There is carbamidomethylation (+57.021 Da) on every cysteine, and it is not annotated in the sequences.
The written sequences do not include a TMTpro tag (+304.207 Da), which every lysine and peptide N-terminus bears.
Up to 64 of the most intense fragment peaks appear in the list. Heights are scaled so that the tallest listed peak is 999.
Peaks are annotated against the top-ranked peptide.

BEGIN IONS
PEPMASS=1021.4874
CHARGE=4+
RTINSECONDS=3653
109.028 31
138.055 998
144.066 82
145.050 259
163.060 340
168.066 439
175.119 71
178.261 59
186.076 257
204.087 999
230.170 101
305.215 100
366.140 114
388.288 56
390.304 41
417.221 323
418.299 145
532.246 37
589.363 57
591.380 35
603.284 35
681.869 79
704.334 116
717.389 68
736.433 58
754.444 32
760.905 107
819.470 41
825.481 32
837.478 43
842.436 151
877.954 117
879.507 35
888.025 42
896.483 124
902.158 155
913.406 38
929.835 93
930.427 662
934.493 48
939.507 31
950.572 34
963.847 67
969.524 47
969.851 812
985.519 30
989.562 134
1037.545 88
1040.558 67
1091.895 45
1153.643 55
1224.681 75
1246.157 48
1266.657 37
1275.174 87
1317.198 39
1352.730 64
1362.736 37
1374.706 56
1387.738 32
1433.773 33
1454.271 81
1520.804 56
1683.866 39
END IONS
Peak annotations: 204.087 (HexNAc oxonium); 138.055 (HexNAc fragment oxonium); 969.851 (Y1(3+)); 930.427 (y8); 168.066 (HexNAc-2H2O oxonium); 417.221 (y3); 186.076 (HexNAc-H2O oxonium); 902.158 (Y0(3+)); 842.436 (y12(2+)); 418.299 (b1); 877.954 (y13(2+)); 704.334 (y6); 366.140 (HexHexNAc oxonium); 760.905 (y11(2+)); 305.215 (tag ion); 1037.545 (Y2(3+)); 144.066 (HexNAc fragment oxonium); 1454.271 (Y1(2+)); 681.869 (y9(2+)); 175.119 (y1); 717.389 (y10(2+)); 1352.730 (Y0(2+)); 736.433 (b4); 589.363 (b3); 1520.804 (y11); 934.493 (y14(2+)); 837.478 (b5); 888.025 (b11(2+)); 819.470 (b5-H2O); 390.304 (a1); 1683.866 (y12); 913.406 (y8-NH3); 1362.736 (y9); 532.246 (y4); 603.284 (y5); 879.507 (b11-NH3(2+)); 591.380 (internal SAK); 950.572 (b6); 1433.773 (y10); 754.444 (internal YSAK)
Leading candidate: LGN[Glycan:HexNAc2Hex6]FTLAYSAKPETADNQR
Confidence: 0.90
Mods: an N-glycan of composition HexNAc2Hex6 on N3; Molecular formula: C159[13C]14H278N30[15N]4O77; Explained intensity: 78%; Bonds covered: 15 of 18; Source protein: Ecto-ADP-ribosyltransferase 3 (Art3, Q8R2G4); Residues: 180-198; Precursor neutral mass: 4081.920 Da; Order not shown by the fragments: G2-N3, P12-E13, N17-Q18

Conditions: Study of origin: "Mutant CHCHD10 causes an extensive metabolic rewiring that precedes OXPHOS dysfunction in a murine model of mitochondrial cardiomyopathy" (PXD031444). The sample was obtained from Mus musculus. Experimental condition: material: heart. Proteins were proteolysed with trypsin. For these measurements the instrument was Orbitrap Fusion Lumos and fragmentation was done by HCD.